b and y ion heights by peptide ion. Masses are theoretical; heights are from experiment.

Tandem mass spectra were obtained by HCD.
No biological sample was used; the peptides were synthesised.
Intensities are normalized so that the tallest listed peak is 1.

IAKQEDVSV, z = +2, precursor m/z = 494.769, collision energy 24
118.086; 0.220 = y1 | 185.128; 0.170 = b2 | 205.118; 1.000 = y2 | 304.187; 0.030 = y3 | 313.223; 0.010 = b3 | 343.179; 0.060 = b6++ | 392.714; 0.140 = b7++ | 419.214; 0.020 = y4 | 436.230; 0.300 = b8++ | 441.282; 0.030 = b4
548.256; 0.010 = y5 | 570.325; 0.080 = b5 | 676.315; 0.030 = y6 | 685.352; 0.210 = b6 | 784.420; 0.770 = b7 | 804.410; 0.320 = y7 | 871.452; 0.330 = b8 | 875.447; 0.240 = y8

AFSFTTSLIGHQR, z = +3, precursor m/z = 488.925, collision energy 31
175.119; 0.080 = y1 | 219.113; 0.370 = b2 | 220.622; 0.030 = y3++ | 303.178; 0.150 = y2 | 305.675; 0.060 = y5++ | 306.145; 0.070 = b3 | 362.217; 0.050 = y6++ | 405.733; 0.140 = y7++ | 440.236; 0.170 = y3 | 456.257; 0.230 = y8++
497.258; 1.000 = y4 | 506.780; 0.460 = y9++ | 580.315; 0.200 = y10++ | 610.342; 0.690 = y5 | 623.831; 0.560 = y11++ | 697.365; 0.040 = y12++ | 723.426; 0.280 = y6 | 810.458; 0.510 = y7 | 911.506; 0.400 = y8 | 1012.553; 0.320 = y9

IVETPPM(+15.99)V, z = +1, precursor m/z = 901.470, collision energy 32
213.160; 0.040 = b2 | 265.122; 0.030 = y2 | 342.202; 0.020 = b3 | 362.174; 0.160 = y3 | 443.250; 0.010 = b4 | 459.227; 1.000 = y4 | 560.275; 0.070 = y5

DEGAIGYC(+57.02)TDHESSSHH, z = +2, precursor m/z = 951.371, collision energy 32
156.077; 0.840 = y1 | 245.077; 0.250 = b2 | 293.136; 0.070 = y2 | 302.098; 1.000 = b3 | 373.135; 0.940 = b4 | 467.200; 0.080 = y4 | 486.219; 0.050 = b5 | 543.241; 0.040 = b6 | 554.232; 0.150 = y5 | 598.723; 0.110 = y10++
680.255; 0.050 = y11++ | 683.274; 0.170 = y6 | 706.304; 0.050 = b7 | 708.765; 0.310 = y12++ | 765.307; 0.270 = y13++ | 800.826; 0.050 = y14++ | 820.333; 0.310 = y7 | 829.337; 0.140 = y15++ | 935.360; 0.100 = y8 | 1036.408; 0.170 = y9
1196.438; 0.200 = y10 | 1359.502; 0.050 = y11 | 1416.523; 0.300 = y12 | 1529.607; 0.050 = y13

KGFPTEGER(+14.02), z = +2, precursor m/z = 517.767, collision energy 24
186.124; 0.070 = b2 | 189.135; 0.110 = y1 | 333.192; 0.350 = b3 | 351.674; 0.130 = y6++ | 375.199; 0.070 = y3 | 425.209; 0.190 = y7++ | 504.241; 0.020 = y4 | 605.289; 0.080 = y5 | 660.335; 0.050 = b6 | 702.342; 1.000 = y6
846.399; 0.080 = b8 | 849.410; 0.160 = y7 | 906.432; 0.720 = y8

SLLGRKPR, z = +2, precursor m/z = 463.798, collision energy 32
175.119; 1.000 = y1 | 201.123; 0.880 = b2 | 272.172; 0.450 = y2 | 278.688; 0.040 = y4++ | 307.198; 0.090 = y5++ | 314.207; 0.080 = b3 | 363.740; 0.240 = y6++ | 400.267; 0.360 = y3 | 420.282; 0.120 = y7++ | 527.330; 0.200 = b5
613.389; 0.140 = y5 | 655.425; 0.200 = b6 | 726.473; 0.140 = y6 | 752.478; 0.100 = b7

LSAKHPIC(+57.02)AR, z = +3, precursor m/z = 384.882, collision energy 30
175.119; 0.050 = y1 | 201.123; 0.030 = b2 | 246.156; 0.020 = y2 | 269.161; 0.010 = b5++ | 308.665; 0.150 = y5++ | 377.195; 0.260 = y6++ | 406.187; 0.080 = y3 | 441.242; 0.030 = y7++ | 476.761; 0.050 = y8++ | 519.271; 0.120 = y4
520.277; 0.270 = y9++ | 616.324; 1.000 = y5 | 753.382; 0.210 = y6

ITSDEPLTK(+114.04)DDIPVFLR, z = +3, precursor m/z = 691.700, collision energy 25
175.119; 0.040 = y1 | 215.139; 0.320 = b2 | 288.203; 0.030 = y2 | 316.200; 0.310 = y5++ | 372.742; 0.030 = y6++ | 417.198; 0.030 = b4 | 435.271; 0.070 = y3 | 534.340; 0.040 = y4 | 546.241; 0.100 = b5 | 607.799; 0.010 = b10++
608.838; 0.080 = y9++ | 631.393; 1.000 = y5 | 643.293; 0.050 = b6 | 659.362; 0.110 = y10++ | 665.312; 0.080 = b11++ | 721.854; 0.050 = b12++ | 744.477; 0.100 = y6 | 756.377; 0.060 = b7 | 764.430; 0.470 = y12++ | 828.951; 0.050 = y13++
857.425; 0.040 = b8 | 859.504; 0.070 = y7 | 886.465; 0.080 = y14++ | 929.981; 0.690 = y15++ | 974.531; 0.140 = y8 | 980.505; 0.370 = y16++ | 1216.668; 0.040 = y9 | 1317.716; 0.030 = y10 | 1329.617; 0.070 = b11 | 1442.701; 0.040 = b12

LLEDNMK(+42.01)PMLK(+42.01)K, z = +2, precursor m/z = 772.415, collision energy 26
147.113; 0.110 = y1 | 227.175; 0.240 = b2 | 317.218; 0.170 = y2 | 356.218; 0.040 = b3 | 430.302; 0.090 = y3 | 471.245; 0.060 = b4 | 537.296; 0.010 = y8++ | 561.343; 0.020 = y4 | 585.288; 0.020 = b5 | 594.809; 0.010 = y9++
658.396; 1.000 = y5 | 715.873; 0.060 = y11++ | 716.328; 0.070 = b6 | 828.501; 0.300 = y6 | 886.434; 0.110 = b7 | 959.542; 0.140 = y7 | 1073.585; 0.130 = y8 | 1114.527; 0.020 = b9 | 1188.612; 0.240 = y9 | 1227.611; 0.010 = b10
1317.654; 0.330 = y10 | 1397.717; 0.020 = b11 | 1430.738; 0.010 = y11

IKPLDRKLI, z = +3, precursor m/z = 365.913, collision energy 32
132.102; 0.130 = y1 | 242.186; 0.060 = b2 | 245.186; 0.060 = y2 | 265.195; 0.020 = y4++ | 322.708; 0.010 = y5++ | 339.239; 0.010 = b3 | 362.229; 0.410 = b6++ | 373.281; 0.030 = y3 | 379.250; 0.060 = y6++ | 427.777; 0.650 = y7++
482.819; 0.030 = b8++ | 491.824; 0.080 = y8++ | 529.382; 0.200 = y4 | 644.409; 0.770 = y5 | 723.451; 0.130 = b6 | 757.493; 1.000 = y6 | 854.546; 0.460 = y7

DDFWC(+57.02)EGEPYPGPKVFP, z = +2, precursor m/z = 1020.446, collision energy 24
116.071; 0.190 = y1 | 263.139; 0.540 = y2 | 378.130; 0.300 = b3 | 564.209; 0.180 = b4 | 724.240; 0.200 = b5 | 738.845; 0.070 = y13++ | 741.429; 1.000 = y7 | 831.885; 0.220 = y14++ | 853.282; 0.110 = b6 | 889.380; 0.140 = b15++
962.932; 0.540 = y16++ | 1001.545; 0.580 = y9 | 1039.346; 0.230 = b8 | 1187.609; 0.160 = y11 | 1299.462; 0.200 = b10 | 1316.652; 0.080 = y12 | 1476.683; 0.090 = y13

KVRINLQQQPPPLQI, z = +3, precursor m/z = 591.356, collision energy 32
132.102; 0.190 = y1 | 228.171; 0.020 = b2 | 260.160; 0.110 = y2 | 426.774; 0.050 = b7++ | 490.804; 0.130 = b8++ | 554.833; 1.000 = b9++ | 567.350; 0.030 = y5 | 603.359; 0.300 = b10++ | 651.886; 0.180 = b11++ | 664.403; 0.030 = y6
700.412; 0.070 = b12++ | 724.483; 0.010 = b6 | 756.954; 0.140 = b13++ | 772.949; 0.010 = y13++ | 820.983; 0.050 = b14++ | 852.541; 0.020 = b7 | 980.600; 0.030 = b8 | 1108.659; 0.160 = b9

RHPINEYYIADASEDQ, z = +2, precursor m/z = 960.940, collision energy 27
147.076; 0.550 = y1 | 262.103; 1.000 = y2 | 294.167; 0.660 = b2 | 391.146; 0.190 = y3 | 391.220; 0.010 = b3 | 478.178; 0.370 = y4 | 504.304; 0.280 = b4 | 537.262; 0.420 = b8++ | 549.215; 0.220 = y5 | 593.804; 0.250 = b9++
618.347; 0.140 = b5 | 629.322; 0.170 = b10++ | 664.242; 0.150 = y6 | 686.836; 0.720 = b11++ | 722.354; 0.260 = b12++ | 735.279; 0.270 = y7 | 747.390; 0.270 = b6 | 765.870; 0.130 = b13++ | 830.392; 0.090 = b14++ | 848.363; 0.120 = y8
887.905; 0.340 = b15++ | 910.453; 0.420 = b7 | 1011.427; 0.070 = y9 | 1073.516; 0.530 = b8 | 1174.490; 0.020 = y10 | 1186.600; 0.680 = b9 | 1257.637; 0.420 = b10 | 1372.664; 0.460 = b11 | 1417.575; 0.010 = y12 | 1443.702; 0.300 = b12
1530.734; 0.120 = b13 | 1627.712; 0.040 = y14 | 1659.776; 0.170 = b14 | 1774.803; 0.100 = b15